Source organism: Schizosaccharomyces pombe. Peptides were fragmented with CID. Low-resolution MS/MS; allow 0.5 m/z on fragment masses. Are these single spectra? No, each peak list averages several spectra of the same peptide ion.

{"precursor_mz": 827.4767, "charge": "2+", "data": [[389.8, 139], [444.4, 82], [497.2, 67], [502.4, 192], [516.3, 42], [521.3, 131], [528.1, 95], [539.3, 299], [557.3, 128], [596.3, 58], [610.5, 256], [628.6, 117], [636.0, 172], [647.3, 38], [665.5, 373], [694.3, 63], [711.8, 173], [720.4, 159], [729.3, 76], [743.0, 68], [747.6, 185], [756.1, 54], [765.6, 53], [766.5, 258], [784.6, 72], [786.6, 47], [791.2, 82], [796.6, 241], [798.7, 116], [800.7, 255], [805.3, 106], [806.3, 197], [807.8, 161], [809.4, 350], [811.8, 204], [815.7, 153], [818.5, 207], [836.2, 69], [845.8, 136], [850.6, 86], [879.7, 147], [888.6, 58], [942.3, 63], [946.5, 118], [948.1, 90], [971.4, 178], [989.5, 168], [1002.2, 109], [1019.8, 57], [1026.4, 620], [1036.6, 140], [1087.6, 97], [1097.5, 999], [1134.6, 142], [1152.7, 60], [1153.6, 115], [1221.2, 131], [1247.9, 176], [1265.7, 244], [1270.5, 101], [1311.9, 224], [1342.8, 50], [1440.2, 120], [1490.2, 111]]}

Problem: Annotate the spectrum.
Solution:
- 444.4: b4
- 502.4: y4
- 539.3: b5-H2O
- 557.3: b5
- 610.5: b6-H2O
- 628.6: b6
- 665.5: y5
- 720.4: y12²⁺
- 766.5: y6
- 818.5: parent-H2O²⁺
- 879.7: y7
- 888.6: b8
- 989.5: b9
- 1026.4: y8
- 1097.5: y9
- 1134.6: b10-H2O
- 1152.7: b10
- 1247.9: b11-H2O
- 1265.7: b11
- 1311.9: y11

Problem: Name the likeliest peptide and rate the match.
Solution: TIQTIAFITYLIEK
How sure: 0.99